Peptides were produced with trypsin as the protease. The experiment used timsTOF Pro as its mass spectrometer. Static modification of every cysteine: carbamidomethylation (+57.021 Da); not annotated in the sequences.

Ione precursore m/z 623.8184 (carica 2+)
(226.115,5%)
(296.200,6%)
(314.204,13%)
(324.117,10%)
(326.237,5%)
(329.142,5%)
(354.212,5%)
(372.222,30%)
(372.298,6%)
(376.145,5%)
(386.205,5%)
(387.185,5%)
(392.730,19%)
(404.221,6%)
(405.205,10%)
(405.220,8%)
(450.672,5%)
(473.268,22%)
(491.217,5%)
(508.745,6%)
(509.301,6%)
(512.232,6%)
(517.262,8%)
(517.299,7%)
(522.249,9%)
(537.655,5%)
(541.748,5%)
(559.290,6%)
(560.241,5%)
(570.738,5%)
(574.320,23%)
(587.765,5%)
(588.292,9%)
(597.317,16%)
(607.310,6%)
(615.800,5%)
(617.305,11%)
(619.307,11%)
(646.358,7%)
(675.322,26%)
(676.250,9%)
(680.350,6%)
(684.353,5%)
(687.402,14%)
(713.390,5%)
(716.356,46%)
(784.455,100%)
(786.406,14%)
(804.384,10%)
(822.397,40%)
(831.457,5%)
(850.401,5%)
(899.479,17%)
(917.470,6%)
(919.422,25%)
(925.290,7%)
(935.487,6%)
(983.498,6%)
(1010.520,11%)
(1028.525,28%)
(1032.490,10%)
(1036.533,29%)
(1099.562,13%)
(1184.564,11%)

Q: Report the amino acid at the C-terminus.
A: K = lysine.

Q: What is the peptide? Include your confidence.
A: FAEDPLGLQEK
Probability: 99%

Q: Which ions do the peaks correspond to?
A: 386.205 [y3-H2O]; 387.185 [y3-NH3]; 392.730 [y7++]; 517.299 [y4]; 560.241 [b5]; 574.320 [y5]; 687.402 [y6]; 784.455 [y7]; 899.479 [y8]; 1010.520 [y9-H2O]; 1028.525 [y9]; 1099.562 [y10]